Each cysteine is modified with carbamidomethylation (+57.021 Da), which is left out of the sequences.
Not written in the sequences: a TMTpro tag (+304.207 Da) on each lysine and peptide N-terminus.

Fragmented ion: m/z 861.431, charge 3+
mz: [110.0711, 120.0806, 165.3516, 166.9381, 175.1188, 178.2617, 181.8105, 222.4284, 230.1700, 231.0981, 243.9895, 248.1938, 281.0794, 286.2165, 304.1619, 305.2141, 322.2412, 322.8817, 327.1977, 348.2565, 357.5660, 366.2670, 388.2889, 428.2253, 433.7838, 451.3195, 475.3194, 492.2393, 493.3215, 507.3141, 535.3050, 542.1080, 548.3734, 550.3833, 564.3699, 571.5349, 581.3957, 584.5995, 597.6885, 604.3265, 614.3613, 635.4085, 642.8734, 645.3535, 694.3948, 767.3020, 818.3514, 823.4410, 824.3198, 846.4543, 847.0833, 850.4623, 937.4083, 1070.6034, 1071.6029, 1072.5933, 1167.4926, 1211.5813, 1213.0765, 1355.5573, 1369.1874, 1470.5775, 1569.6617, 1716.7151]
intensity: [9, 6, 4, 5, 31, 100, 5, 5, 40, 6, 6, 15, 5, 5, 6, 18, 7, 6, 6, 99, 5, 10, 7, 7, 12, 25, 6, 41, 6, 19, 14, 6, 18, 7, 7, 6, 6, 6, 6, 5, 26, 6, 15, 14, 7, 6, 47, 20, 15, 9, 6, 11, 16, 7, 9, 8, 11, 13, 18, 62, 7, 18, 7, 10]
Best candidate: KEFVDGMTELGCDSTER
Conf.: firm, 99%
PTMs: only the fixed ones | Theoretical neutral mass: 2581.2649 Da | Cleavages seen: 12 of 16 | Protein match: DCN1-like protein 2 (Dcun1d2, Q8BZJ7) | Position in protein: 120-136 | Organism: Mus musculus | Neutral mass: 2581.271 Da | Residues whose order the peaks leave open: K1-E2, T8-E9, C12-D13, S14-T15
Fragment ions: y12 = 1355.5573; y4 = 492.2393; y1 = 175.1188; b5^2 = 614.3613; b9^2 = 823.4410; b3^2 = 507.3141; y13 = 1470.5775; tag ion = 305.2141; y8 = 937.4083; b6^2 = 642.8734; y7 = 824.3198; b2^2 = 433.7838; y10 = 1167.4926; y15 = 1716.7151; y14 = 1569.6617; imm(F) = 120.0806; y6 = 767.3020; y2 = 304.1619

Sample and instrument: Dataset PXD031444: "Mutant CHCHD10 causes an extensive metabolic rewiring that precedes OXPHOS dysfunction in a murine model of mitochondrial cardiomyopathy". The sample under study is from Mus musculus. Recorded for this sample: material: heart. Proteins were digested with trypsin. MS instrument: Orbitrap Fusion Lumos | fragmentation: HCD.